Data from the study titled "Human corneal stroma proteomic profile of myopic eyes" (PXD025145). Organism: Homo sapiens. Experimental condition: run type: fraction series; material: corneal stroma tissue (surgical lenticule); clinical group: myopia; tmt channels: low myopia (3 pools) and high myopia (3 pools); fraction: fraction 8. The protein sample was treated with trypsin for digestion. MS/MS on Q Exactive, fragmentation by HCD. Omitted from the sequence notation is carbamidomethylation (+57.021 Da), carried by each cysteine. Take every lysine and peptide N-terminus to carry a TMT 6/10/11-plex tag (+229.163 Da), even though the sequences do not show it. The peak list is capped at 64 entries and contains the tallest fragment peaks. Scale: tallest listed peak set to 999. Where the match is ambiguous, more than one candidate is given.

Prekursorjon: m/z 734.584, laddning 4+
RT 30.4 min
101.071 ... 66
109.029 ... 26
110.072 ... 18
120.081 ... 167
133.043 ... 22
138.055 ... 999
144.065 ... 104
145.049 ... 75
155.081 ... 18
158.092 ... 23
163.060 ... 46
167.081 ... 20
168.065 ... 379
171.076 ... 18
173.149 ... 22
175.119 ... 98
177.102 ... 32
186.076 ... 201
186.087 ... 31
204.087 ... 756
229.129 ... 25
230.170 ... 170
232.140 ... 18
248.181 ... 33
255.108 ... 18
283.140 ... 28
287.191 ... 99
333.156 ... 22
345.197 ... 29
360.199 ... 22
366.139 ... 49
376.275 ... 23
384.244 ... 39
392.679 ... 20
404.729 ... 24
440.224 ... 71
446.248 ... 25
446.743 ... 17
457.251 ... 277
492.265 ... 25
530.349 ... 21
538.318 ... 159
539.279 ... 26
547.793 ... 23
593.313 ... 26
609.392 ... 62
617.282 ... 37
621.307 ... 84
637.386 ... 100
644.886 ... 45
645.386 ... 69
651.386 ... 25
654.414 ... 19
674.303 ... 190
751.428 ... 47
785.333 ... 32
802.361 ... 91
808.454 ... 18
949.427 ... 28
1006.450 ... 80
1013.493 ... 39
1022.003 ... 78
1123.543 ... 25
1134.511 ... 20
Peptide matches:
1) GPPGVN(+892.32)GTQGFQGCPGQR, good, 90%
Mods: an N-glycan of composition HexNAc2Hex3 on N6
Theoretical neutral mass: 2934.3127 Da
Share of listed intensity explained: 84%
Cleavages seen: 15 of 17
Protein: Collagen alpha-3(VI) chain (COL6A3, P12111)
Location: 2074-2091
Observed mass: 2934.307 Da
Order not fixed by the main ion series: P3-G4, G16-Q17
Marked peaks: 138.055 is HexNAc fragment, 204.087 is HexNAc, 168.065 is HexNAc-2H2O, 457.251 is y4, 186.076 is HexNAc-H2O, 674.303 is y6, 230.170 is intact tag, 120.081 is imm. F, 538.318 is b4, 144.065 is HexNAc fragment, 637.386 is b5, 287.191 is b1, 175.119 is y1, 802.361 is y7, 1006.450 is y9, 1022.003 is Y0^2+, 440.224 is y4-NH3, 101.071 is imm. Q, 609.392 is a5, 366.139 is HexHexNAc, 751.428 is b6, 384.244 is b2, 617.282 is y5, 785.333 is y7-NH3, 186.087 is QG internal, 949.427 is y8, 283.140 is PGQ internal, 1123.543 is Y1^2+, 229.129 is y4^2+, 158.092 is y1-NH3, 133.043 is imm. C(cam), 360.199 is y3, 333.156 is QGF internal, 1134.511 is y10, 155.081 is PG internal, 808.454 is b7